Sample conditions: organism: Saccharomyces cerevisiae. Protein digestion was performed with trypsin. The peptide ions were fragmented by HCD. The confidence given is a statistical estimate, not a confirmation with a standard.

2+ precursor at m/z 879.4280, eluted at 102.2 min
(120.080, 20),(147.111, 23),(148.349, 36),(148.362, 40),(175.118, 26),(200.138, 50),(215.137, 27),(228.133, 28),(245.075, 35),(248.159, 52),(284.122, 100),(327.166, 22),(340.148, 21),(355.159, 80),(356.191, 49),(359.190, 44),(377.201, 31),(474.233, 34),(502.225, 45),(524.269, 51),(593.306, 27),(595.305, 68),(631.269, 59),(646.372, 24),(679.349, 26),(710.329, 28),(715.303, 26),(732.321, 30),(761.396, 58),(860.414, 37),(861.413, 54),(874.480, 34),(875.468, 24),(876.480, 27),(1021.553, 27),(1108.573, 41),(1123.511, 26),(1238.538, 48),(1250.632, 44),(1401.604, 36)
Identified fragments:
147.111  y1
646.372  y6
761.396  y7
874.480  y8
1021.553  y9
1108.573  y10
340.148  b3-H2O
215.137  a2
120.080  imm. F
Best match: EIDEYSFLN(deam)GITDLK
Probability: 90%
Modified residues: deamidation on N9; Stretches of unproven order: E1-Y5, G10-L14